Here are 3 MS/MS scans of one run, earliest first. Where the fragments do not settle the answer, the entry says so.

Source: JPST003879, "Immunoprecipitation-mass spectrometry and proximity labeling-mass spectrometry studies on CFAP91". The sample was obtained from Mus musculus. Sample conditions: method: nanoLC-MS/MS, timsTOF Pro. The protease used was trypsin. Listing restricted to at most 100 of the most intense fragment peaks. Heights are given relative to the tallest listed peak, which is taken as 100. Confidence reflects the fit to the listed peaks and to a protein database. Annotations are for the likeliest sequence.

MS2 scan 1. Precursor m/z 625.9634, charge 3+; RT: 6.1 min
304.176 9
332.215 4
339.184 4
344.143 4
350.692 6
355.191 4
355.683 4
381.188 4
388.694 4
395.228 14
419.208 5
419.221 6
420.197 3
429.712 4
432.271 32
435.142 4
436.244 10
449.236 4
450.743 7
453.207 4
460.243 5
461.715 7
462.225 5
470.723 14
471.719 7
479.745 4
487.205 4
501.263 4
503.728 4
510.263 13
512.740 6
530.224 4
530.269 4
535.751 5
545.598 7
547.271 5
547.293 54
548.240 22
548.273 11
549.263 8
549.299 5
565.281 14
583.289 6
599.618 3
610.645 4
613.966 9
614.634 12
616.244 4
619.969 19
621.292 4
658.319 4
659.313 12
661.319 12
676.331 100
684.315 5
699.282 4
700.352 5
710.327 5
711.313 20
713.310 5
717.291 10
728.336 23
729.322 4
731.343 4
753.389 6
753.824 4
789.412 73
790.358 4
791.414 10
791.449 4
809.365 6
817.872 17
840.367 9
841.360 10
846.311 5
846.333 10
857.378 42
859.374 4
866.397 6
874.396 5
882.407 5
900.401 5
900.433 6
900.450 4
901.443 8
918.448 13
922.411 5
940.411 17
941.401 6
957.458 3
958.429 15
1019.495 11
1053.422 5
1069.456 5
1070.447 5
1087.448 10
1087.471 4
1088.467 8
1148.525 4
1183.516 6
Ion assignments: [(676.33, "y5"), (789.41, "y6"), (547.29, "y4"), (857.38, "b6"), (728.34, "b5"), (548.24, "b4-NH3"), (711.31, "b5-NH3"), (619.97, "precursor-H2O^3"), (817.87, "y12^2"), (940.41, "b7-H2O"), (958.43, "b7"), (565.28, "b4"), (510.26, "y8^2"), (918.45, "y7"), (1019.50, "y8"), (840.37, "b6-NH3"), (901.44, "y7-NH3"), (941.40, "b7-NH3"), (809.37, "y12-NH3^2"), (1183.52, "b9-NH3"), (419.21, "b3-NH3"), (1069.46, "b8-H2O"), (1070.45, "b8-NH3"), (874.40, "y13^2"), (710.33, "b5-H2O"), (547.27, "b4-H2O"), (1148.53, "y9"), (487.21, "internal-ELED"), (658.32, "y5-H2O"), (1087.47, "b8"), (530.22, "internal-EDER"), (900.45, "y7-H2O")]
Best hit: QLH(+57.02)EYETELEDERK (prob. 45%); alternatively (+57.02)-QLHEYETELEDERK (prob. 25%)
Localization is not certain.

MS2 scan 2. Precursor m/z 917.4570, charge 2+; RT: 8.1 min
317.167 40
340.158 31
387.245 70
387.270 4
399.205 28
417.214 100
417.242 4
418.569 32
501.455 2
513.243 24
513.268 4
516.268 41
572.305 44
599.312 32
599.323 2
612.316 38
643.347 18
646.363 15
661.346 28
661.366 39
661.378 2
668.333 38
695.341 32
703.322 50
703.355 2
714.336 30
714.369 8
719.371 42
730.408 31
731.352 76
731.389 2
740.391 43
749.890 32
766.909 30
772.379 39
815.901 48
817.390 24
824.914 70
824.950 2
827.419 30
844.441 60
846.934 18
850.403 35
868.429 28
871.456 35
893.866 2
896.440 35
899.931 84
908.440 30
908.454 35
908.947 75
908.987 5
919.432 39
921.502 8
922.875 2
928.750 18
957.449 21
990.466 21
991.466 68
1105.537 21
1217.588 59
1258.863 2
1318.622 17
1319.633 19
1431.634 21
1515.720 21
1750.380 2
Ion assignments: [(731.35, "b7"), (908.95, "precursor-NH3^2"), (844.44, "b8"), (1217.59, "y10"), (815.90, "y14-NH3^2"), (516.27, "b5"), (772.38, "y6-H2O"), (919.43, "y7"), (908.45, "precursor-H2O^2"), (714.34, "b7-NH3"), (827.42, "b8-NH3"), (661.35, "y5"), (1431.63, "b13"), (1515.72, "y13-NH3"), (990.47, "y8"), (1319.63, "y11+i"), (643.35, "y5-H2O"), (1318.62, "y11"), (703.36, "a7")]
Best hit: VSDLTTNLAEEEEK(+57.02)AK (prob. 15%); alternatively VSDLTTNLAEEE(+57.02)EKAK (prob. 10%); alternatively VSDLTTNLAEEEE(+57.02)KAK (prob. 10%)
Localization is not certain.

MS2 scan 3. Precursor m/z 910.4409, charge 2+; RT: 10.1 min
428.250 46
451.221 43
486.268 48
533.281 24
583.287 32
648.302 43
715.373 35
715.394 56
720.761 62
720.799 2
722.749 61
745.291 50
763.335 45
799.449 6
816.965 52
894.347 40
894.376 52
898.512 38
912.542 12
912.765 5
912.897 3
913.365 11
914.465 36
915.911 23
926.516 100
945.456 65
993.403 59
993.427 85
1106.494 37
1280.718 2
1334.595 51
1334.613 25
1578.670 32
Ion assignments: [(926.52, "b8"), (993.43, "y8"), (894.38, "y7"), (763.34, "y6"), (648.30, "y5"), (1106.49, "y9"), (1578.67, "y13"), (1334.61, "y11")]
Best hit: KLEDDILVMDD(+57.02)QNSK (prob. 55%); alternatively KLEDDILVMD(+57.02)DQNSK (prob. 5%); alternatively KLEDDILVM(+57.02)DDQNSK (prob. 5%)
Localization is not certain.